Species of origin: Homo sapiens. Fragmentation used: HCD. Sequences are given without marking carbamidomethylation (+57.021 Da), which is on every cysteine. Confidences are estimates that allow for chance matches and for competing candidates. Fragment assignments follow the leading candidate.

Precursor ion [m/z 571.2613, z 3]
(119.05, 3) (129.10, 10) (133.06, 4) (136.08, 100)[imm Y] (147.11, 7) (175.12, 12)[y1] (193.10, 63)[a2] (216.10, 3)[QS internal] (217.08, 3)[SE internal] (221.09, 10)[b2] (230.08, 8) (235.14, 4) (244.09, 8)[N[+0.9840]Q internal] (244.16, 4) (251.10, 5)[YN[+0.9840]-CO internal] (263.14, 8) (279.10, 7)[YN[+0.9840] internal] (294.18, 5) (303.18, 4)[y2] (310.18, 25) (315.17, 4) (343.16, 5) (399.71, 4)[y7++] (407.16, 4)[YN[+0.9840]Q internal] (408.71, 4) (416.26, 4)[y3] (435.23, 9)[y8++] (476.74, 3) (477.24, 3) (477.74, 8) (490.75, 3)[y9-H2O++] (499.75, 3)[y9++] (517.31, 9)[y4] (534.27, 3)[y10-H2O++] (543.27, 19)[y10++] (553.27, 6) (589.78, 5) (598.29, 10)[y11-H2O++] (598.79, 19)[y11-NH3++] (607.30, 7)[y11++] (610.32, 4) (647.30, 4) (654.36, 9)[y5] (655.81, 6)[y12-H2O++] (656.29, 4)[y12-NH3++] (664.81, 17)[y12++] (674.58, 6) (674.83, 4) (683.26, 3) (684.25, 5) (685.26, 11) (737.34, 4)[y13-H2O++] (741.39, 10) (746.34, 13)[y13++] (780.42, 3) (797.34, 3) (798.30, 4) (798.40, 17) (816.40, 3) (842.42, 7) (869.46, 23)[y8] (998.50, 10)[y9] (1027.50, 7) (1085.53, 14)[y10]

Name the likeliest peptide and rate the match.
GYYN[+0.9840]QSEAGSHTIQR
How sure: high
Other possibilities: GYYNQ[+0.9840]SEAGSHTIQR, very low